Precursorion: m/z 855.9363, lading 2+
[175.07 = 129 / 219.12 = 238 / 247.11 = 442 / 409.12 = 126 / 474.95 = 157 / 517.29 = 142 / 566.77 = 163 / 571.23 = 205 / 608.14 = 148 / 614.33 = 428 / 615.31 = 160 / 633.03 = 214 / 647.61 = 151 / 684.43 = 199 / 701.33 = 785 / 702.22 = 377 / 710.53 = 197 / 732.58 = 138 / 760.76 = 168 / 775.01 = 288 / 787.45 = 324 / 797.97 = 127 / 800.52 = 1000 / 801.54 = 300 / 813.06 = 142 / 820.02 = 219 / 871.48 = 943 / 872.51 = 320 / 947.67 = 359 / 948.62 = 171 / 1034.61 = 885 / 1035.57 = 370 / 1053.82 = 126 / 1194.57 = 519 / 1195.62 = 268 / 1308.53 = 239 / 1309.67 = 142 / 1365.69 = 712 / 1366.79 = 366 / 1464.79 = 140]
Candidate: VFVGNC(cam)YAVSPAAVTR
Assignment confidence: 0.99
Formula: C76H119N21O22S
Precursor mass error: +1.2 ppm
Share of listed intensity explained: 73%
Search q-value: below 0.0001
Species: Arabidopsis thaliana
Observed mass: 1709.858 Da
Order not fixed by the main ion series: V1-F2, P11-T15
Identified fragments:
[175.07 = 129 y1 / 219.12 = 238 a2 / 247.11 = 442 b2 / 409.12 = 126 unassigned / 474.95 = 157 unassigned / 517.29 = 142 y5 or b5 / 566.77 = 163 unassigned / 571.23 = 205 unassigned / 608.14 = 148 unassigned / 614.33 = 428 y6 / 615.31 = 160 y6 13C / 633.03 = 214 unassigned / 647.61 = 151 unassigned / 684.43 = 199 y7-NH3 / 701.33 = 785 y7 / 702.22 = 377 y7 13C / 710.53 = 197 unassigned / 732.58 = 138 unassigned / 760.76 = 168 unassigned / 775.01 = 288 unassigned / 787.45 = 324 unassigned / 797.97 = 127 unassigned / 800.52 = 1000 y8 / 801.54 = 300 y8 13C / 813.06 = 142 unassigned / 820.02 = 219 unassigned / 871.48 = 943 y9 / 872.51 = 320 y9 13C / 947.67 = 359 unassigned / 948.62 = 171 unassigned / 1034.61 = 885 y10 / 1035.57 = 370 y10 13C / 1053.82 = 126 unassigned / 1194.57 = 519 y11 / 1195.62 = 268 y11 13C / 1308.53 = 239 y12 / 1309.67 = 142 y12 13C / 1365.69 = 712 y13 / 1366.79 = 366 y13 13C / 1464.79 = 140 y14]

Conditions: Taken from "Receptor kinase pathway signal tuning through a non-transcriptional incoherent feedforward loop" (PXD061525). The sample is from Arabidopsis thaliana. Sample conditions: treatment: CLE45 peptide; material: roots; dose: 20 nM; time: 3 h treatment; extract: anti-GFP immunoprecipitate, gel lane 15-250 kDa. Protein digestion was performed with trypsin. Acquired on Orbitrap Fusion. MS2 resolution: low (0.5 m/z tolerance).